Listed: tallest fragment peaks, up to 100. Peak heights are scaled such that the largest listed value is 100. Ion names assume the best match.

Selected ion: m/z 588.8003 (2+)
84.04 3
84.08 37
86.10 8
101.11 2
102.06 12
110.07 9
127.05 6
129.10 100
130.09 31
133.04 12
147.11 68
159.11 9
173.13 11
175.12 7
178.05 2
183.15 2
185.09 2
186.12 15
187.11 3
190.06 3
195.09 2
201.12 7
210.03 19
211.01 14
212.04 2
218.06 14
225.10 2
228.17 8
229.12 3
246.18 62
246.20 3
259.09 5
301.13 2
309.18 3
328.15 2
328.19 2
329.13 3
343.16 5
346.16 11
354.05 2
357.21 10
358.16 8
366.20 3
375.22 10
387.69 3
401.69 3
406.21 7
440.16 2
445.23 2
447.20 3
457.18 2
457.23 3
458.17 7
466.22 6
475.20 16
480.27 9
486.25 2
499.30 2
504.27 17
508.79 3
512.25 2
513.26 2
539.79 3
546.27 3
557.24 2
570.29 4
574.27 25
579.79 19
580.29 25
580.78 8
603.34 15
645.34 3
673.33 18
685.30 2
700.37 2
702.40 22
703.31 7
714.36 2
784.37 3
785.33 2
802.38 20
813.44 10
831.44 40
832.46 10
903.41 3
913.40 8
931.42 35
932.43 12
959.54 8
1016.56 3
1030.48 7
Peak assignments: immonium E-H2O at 84.04; immonium K-NH3 at 84.08; immonium K at 101.11; immonium E at 102.06; y1-H2O at 129.10; y1-NH3 at 130.09; a1 at 133.04; y1 at 147.11; int. GK at 186.12; a2 at 190.06; int. EV-CO at 201.12; b2 at 218.06; y2-H2O at 228.17; int. EV at 229.12; y2 at 246.18; int. EE at 259.09; b3-H2O at 328.15; int. EVV at 328.19; b3-NH3 at 329.13; b3 at 346.16; y3-H2O at 357.21; int. VEE at 358.16; y3 at 375.22; b7++ at 401.69; b4-NH3 at 458.17; b8++ at 466.22; b4 at 475.20; y8++ at 480.27; y4-H2O at 486.25; y4 at 504.27; y9++ at 508.79; a5 at 546.27; b5-NH3 at 557.24; b5 at 574.27; precursor-H2O++ at 579.79; precursor-NH3++ at 580.29; y5 at 603.34; a6 at 645.34; b6 at 673.33; y6 at 702.40; b7-H2O at 784.37; b7 at 802.38; y7-H2O at 813.44; y7 at 831.44; b8-H2O at 913.40; b8 at 931.42; y8 at 959.54; y9 at 1016.56; b9 at 1030.48
Proposed peptides: {"C(cam)GKEVVEEVK": 0.99}
Chemical formula: C49H85N13O18S | Calculated mass: 1175.5856 Da | Backbone bonds with an ion: 9 of 9 | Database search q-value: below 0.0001 | Protein match: Protein smoothened (smo, P91682) | Position in protein: 571-580 | Taxon: Drosophila melanogaster

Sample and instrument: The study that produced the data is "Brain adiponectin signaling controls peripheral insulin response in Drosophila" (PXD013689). Taxon: Drosophila melanogaster. Conditions of this sample: material: whole larvae lysate; extract: anti-Myc immunoprecipitation. Proteins were cut into peptides with trypsin. Measured on Q Exactive.